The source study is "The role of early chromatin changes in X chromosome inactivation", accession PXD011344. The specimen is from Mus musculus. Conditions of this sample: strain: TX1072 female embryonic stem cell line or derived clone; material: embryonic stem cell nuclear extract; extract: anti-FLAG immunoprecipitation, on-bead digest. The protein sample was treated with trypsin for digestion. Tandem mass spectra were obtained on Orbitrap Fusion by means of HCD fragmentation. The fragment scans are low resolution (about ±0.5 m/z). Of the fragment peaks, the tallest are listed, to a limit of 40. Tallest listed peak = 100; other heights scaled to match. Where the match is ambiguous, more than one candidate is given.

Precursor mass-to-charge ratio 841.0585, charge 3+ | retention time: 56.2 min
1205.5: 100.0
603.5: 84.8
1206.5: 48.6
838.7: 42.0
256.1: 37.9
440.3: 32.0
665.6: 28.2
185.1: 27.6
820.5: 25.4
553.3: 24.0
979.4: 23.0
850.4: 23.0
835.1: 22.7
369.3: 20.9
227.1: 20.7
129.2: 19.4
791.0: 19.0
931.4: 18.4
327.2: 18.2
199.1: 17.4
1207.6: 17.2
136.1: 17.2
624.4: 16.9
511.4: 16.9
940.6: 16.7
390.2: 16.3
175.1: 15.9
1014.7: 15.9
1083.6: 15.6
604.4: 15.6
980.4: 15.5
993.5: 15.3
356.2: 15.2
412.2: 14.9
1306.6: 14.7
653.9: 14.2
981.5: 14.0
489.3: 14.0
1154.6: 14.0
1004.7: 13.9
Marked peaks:
mz,ion
1205.5,y10
603.5,y10^2+
1206.5,y10 iso1
256.1,b3
440.3,b5
185.1,b2
553.3,b6
979.4,y8
850.4,y7
835.1,precursor-18^3+
369.3,b4
624.4,b7
390.2,y3
980.4,y8 iso1
356.2,b8^2+
1306.6,y11
653.9,y11^2+
489.3,y4
Proposed sequence: LAALALASSENSSTPEECEEVNEK (99%)
Mods: none
Elemental formula: C103H169N27O44S
Precursor mass error: -0.0 ppm
Matched intensity: 57%
Cleavages seen: 13 of 23
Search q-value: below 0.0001
Protein's organism: Mus musculus
Measured neutral mass: 2520.154 Da